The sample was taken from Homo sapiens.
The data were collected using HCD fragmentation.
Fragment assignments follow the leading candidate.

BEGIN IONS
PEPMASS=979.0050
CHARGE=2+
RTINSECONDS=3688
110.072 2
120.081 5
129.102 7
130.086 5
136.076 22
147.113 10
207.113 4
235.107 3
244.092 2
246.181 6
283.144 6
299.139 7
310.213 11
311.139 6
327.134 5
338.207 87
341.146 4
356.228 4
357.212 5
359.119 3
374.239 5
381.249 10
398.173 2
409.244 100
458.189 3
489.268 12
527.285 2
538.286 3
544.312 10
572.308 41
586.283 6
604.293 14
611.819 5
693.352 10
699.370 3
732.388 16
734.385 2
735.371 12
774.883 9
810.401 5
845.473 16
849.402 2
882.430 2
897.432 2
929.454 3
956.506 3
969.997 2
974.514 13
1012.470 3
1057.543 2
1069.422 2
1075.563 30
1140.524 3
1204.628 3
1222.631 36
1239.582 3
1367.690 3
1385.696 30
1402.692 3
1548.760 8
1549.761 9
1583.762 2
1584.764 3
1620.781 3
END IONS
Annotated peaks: 147.113 y1 +K | 246.181 y2 +V | 374.239 y3 +Q | 489.268 y4 +D | 604.293 y5 +D | 732.388 y6 +K | 845.473 y7 +L | 974.514 y8 +E | 1075.563 y9 +T | 538.286 y9^2 | 1222.631 y10 +F | 611.819 y10^2 | 1385.696 y11 +Y | 693.352 y11^2 | 1548.760 y12 +Y | 774.883 y12^2 | 810.401 y13^2 +A | 338.207 b3 +[Gln->pyro-Glu]-QLL | 409.244 b4 +A | 572.308 b5 +Y | 735.371 b6 +Y | 1583.762 b13 | 129.102 y1-H2O | 130.086 y1-NH3 | 356.228 y3-H2O | 357.212 y3-NH3 | 586.283 y5-H2O | 956.506 y8-H2O | 1057.543 y9-H2O | 1204.628 y10-H2O | 1367.690 y11-H2O | 207.113 b2-H2O | 897.432 b15-NH3^2 | 310.213 a3 | 381.249 a4 | 544.312 a5 | 969.997 precursor-H2O^2 | 235.107 int AY | 244.092 int DQ | 283.144 int YF-CO | 299.139 int YY-CO | 311.139 int YF | 327.134 int YY | 359.119 int DDQ | 398.173 int AYY | 458.189 int DDQV | 120.081 immonium F | 136.076 immonium Y | 1549.761 y12 M+1 | 1584.764 b13 M+1
Best match: [Gln->pyro-Glu]-QLLAYYFTELKDDQVK, 99%
Chemical formula: C92H137N19O28 | Error: +3.8 ppm | Matched intensity: 94% | Source protein: Hexokinase-1 (HK1, P19367) | Taxon: Homo sapiens